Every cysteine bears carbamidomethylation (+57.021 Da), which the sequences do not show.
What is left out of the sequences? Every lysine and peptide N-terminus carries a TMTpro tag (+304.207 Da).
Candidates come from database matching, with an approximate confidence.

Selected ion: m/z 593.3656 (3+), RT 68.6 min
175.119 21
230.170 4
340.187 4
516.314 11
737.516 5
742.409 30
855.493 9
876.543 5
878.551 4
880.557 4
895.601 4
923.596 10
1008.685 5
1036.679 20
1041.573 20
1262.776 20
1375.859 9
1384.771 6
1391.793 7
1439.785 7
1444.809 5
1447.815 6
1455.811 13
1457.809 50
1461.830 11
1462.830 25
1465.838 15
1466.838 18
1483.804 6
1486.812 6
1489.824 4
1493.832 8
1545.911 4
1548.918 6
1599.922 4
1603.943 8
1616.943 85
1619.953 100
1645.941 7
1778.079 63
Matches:
* KWLPELVER (confidence 0.99)
Molecular formula: C71[13C]14H138N16[15N]4O20
Calculated monoisotopic mass: 1777.0747 Da
Mass error: +0.1 ppm
Taxon: Rattus norvegicus
Measured neutral mass: 1777.075 Da
Stretches of unproven order: P4-E5, V7-E8
Peak labels:
175.119 21 y1
230.170 4 ?
340.187 4 LPE internal
516.314 11 y4
737.516 5 b1
742.409 30 y6
855.493 9 y7
876.543 5 ?
878.551 4 ?
880.557 4 ?
895.601 4 a2
923.596 10 b2
1008.685 5 a3
1036.679 20 b3
1041.573 20 y8
1262.776 20 b5
1375.859 9 b6
1384.771 6 ?
1391.793 7 ?
1439.785 7 ?
1444.809 5 ?
1447.815 6 ?
1455.811 13 ?
1457.809 50 ?
1461.830 11 ?
1462.830 25 ?
1465.838 15 ?
1466.838 18 ?
1483.804 6 ?
1486.812 6 ?
1489.824 4 ?
1493.832 8 ?
1545.911 4 ?
1548.918 6 ?
1599.922 4 ?
1603.943 8 ?
1616.943 85 ?
1619.953 100 ?
1645.941 7 ?
1778.079 63 precursor

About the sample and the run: Organism(s): Rattus norvegicus. Sample details: material: hippocampus; time: aged (70 weeks old at start); tmt mix: ethanol gavage and water gavage rats; fraction: 14. The peptides come from proteins digested with trypsin. Which instrument? Q Exactive HF.